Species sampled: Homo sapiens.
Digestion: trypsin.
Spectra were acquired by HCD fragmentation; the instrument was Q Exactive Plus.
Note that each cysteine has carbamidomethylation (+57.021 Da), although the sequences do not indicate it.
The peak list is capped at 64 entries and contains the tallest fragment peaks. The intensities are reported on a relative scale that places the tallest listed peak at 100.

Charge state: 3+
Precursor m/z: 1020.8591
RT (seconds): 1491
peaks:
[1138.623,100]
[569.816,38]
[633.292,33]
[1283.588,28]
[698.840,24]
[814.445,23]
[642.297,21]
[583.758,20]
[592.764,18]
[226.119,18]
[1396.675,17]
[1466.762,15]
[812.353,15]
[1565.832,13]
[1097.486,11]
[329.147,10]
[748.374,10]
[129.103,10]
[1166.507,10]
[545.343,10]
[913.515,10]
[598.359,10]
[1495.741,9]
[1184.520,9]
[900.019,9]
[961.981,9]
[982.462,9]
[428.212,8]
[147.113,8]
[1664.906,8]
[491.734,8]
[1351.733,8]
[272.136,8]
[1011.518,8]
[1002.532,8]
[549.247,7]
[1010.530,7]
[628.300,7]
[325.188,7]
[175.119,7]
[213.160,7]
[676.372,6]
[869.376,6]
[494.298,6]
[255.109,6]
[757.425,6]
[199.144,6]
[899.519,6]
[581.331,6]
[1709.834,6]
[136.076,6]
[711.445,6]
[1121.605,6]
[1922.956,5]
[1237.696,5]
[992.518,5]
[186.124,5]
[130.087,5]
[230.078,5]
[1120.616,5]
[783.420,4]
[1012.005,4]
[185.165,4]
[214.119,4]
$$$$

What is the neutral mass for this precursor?
The value is 3059.555 Da, the product of (m/z − 1.00728) and 3.

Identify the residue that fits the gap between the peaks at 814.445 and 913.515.
Gap: 99.070 | Match: valine (V) | Residue mass: 99.068

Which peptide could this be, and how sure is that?
- DRPQEADGIDSVIVVDNVPQVGPDRLEK - confident, 99%

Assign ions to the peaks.
1138.623: y10
569.816: y10^2
633.292: b12-H2O^2
1283.588: b12
698.840: b13^2
814.445: y7
642.297: b12^2
583.758: b11-H2O^2
592.764: b11^2
226.119: internal PQ
1396.675: b13
1466.762: y13
812.353: b7
1565.832: y14
1097.486: b10
329.147: internal QEA
748.374: b14^2
129.103: y1-H2O
1166.507: b11-H2O
545.343: y4
913.515: y8
1495.741: b14
1184.520: b11
961.981: b18^2
982.462: b9
428.212: internal VVDN
147.113: y1
1664.906: y15
491.734: b9^2
1351.733: y12
272.136: b2
549.247: b10^2
325.188: internal VPQ
213.160: internal VI
676.372: y12^2
869.376: b8
255.109: b2-NH3
757.425: y6
199.144: internal VV
1709.834: b16
1121.605: y10-NH3
1922.956: b18
1237.696: y11
186.124: internal NV-CO
130.087: y1-NH3
230.078: internal DN
1120.616: y10-H2O
783.420: y14^2
185.165: internal VI-CO
214.119: internal NV